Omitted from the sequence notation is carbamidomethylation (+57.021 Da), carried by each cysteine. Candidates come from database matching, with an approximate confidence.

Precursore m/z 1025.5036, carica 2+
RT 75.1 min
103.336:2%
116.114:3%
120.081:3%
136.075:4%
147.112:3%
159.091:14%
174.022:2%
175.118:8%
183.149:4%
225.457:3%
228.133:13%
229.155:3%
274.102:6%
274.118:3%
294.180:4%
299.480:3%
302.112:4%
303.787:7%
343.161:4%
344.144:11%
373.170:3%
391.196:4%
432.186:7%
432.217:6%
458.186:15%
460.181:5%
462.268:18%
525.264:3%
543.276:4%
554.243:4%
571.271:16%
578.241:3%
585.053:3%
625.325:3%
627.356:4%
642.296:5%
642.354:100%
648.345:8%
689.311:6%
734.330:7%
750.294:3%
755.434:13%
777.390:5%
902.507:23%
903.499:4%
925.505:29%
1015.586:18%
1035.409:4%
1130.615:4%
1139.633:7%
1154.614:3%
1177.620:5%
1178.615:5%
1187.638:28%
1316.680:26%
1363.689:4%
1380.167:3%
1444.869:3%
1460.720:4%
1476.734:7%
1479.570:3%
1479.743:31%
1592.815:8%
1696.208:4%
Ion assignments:
175.118: y(1) +R
432.217: y(3) +QE
642.354: y(5) +PI
755.434: y(6) +I
902.507: y(7) +F
1015.586: y(8) +I
1130.615: y(9) +D
1187.638: y(10) +G
1316.680: y(11) +E
1479.743: y(12) +Y
1592.815: y(13) +L
344.144: b(3) +DDL
458.186: b(4) +N
571.271: b(5) +L
734.330: b(6) +Y
1035.409: b(9) +EGD
625.325: y(5)-17
554.243: b(5)-17
543.276: a(5)
228.133: LN internal
343.161: DLN internal
391.196: NLY internal
120.081: Imm-F
136.075: Imm-Y
Matches: {"DDLNLYEGDIFIPIQER": "99%"}
Modifications: none
Molecular formula: C92H140N22O31
Error: -6.3 ppm
Precursor neutral mass: 2048.993 Da
Order not shown by the fragments: D1-L3, P13-I14, Q15-E16

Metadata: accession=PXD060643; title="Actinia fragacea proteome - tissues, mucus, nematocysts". The sample material stems from Actinia fragacea. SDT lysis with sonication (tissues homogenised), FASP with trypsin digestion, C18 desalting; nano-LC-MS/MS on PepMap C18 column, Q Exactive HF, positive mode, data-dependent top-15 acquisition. Experimental condition: extract: SDT buffer protein extract, trypsin digest. The peptides come from proteins digested with trypsin. Acquisition: HCD on Q Exactive HF.